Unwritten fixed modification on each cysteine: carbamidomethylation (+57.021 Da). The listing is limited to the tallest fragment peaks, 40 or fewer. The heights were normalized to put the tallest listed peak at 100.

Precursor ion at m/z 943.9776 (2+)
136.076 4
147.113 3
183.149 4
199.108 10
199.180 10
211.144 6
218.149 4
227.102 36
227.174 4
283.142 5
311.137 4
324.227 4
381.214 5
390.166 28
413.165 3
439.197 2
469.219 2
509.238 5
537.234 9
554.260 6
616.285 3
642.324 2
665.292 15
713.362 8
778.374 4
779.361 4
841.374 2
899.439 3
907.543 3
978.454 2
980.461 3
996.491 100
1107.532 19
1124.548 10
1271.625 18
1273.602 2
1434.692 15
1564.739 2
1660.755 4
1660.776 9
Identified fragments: Y immonium = 136.076 | y1 = 147.113 | int LP-CO = 183.149 | int PE-CO = 199.108 | a2 = 199.180 | int LP = 211.144 | y2 = 218.149 | int PE = 227.102 | b2 = 227.174 | int YF-CO = 283.142 | int YF = 311.137 | b3 = 324.227 | y3 = 381.214 | int PEY = 390.166 | int YFQ = 439.197 | int PWAN = 469.219 | int PEYF = 537.234 | y9-NH3(2+) = 554.260 | int PWANF = 616.285 | y5 = 642.324 | int PEYFQ = 665.292 | y6 = 713.362 | y7 = 899.439 | y8 = 996.491 | y9-NH3 = 1107.532 | y9 = 1124.548 | y10 = 1271.625 | y11 = 1434.692 | y13 = 1660.776
Match: LLPEYFQPWANFYAK [very high, 99%]
Explained intensity: 91%
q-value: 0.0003
Protein: Glucosylceramidase (SAMN05444388_101372, A0A1M5GE51)
Position in protein: 201-215
Species: Flavobacterium johnsoniae
Measured neutral mass: 1885.941 Da
Residues the ladder does not order: N11-F12

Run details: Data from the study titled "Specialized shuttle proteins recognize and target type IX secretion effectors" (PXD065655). Organism of origin: Flavobacterium johnsoniae. Sample details: strain: CJ1827 (streptomycin-resistant derivative of ATCC 17061); material: cell lysate; medium: Casitone Yeast Extract (CYE); extract: anti-GFP co-immunoprecipitation after DSSO cross-linking. For digestion, trypsin was used. What were the spectra measured on? Q Exactive Plus. The peak lists were processed by MaxQuant, which moves fragments of known charge to their 1+ m/z.